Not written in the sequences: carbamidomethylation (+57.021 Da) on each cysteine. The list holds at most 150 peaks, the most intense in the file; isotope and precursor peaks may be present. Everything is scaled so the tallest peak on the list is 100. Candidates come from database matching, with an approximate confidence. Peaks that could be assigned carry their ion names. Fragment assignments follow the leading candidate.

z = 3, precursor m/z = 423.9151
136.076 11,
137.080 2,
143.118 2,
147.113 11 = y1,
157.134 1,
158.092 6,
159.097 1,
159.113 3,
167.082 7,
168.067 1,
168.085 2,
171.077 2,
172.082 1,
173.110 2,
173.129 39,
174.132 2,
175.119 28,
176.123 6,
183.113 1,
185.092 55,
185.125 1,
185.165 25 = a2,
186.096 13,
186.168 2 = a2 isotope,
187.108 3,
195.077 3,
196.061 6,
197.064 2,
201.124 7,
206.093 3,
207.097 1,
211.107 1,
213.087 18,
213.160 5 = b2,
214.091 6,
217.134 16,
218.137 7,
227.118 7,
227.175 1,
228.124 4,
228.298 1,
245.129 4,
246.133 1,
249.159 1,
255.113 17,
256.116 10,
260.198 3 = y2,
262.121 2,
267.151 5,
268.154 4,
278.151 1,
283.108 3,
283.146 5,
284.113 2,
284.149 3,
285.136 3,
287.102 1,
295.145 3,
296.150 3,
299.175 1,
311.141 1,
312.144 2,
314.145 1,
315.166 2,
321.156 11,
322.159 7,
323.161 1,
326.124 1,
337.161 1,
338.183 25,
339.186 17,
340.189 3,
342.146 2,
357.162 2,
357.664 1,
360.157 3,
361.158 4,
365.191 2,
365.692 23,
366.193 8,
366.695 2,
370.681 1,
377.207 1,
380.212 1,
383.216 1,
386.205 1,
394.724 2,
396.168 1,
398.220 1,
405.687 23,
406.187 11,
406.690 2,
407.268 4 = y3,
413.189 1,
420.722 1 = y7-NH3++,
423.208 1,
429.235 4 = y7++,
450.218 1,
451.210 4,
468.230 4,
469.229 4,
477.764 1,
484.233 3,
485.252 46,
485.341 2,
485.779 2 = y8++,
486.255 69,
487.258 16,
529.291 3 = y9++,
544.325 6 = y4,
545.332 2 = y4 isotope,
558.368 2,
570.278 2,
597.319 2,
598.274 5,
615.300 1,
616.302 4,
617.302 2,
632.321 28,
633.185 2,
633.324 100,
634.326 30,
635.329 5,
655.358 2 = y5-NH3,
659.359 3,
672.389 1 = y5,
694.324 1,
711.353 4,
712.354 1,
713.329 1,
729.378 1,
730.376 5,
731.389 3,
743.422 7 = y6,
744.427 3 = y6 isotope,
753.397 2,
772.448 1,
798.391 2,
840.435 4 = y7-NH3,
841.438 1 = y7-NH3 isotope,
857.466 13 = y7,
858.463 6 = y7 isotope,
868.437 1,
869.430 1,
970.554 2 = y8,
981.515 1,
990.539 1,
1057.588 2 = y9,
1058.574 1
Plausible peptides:
  IVSLNAQHFLK: 0.90
Backbone bonds with an ion: 9 of 10
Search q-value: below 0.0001

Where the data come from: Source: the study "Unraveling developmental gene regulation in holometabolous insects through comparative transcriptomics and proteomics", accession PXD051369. The sample is from Bombyx mori. Experimental condition: material: whole animal; time: pupa, day 3 post-pupation; stage: pupa. The proteins underwent trypsin digestion. Instrument and fragmentation method: Orbitrap Exploris 480, HCD.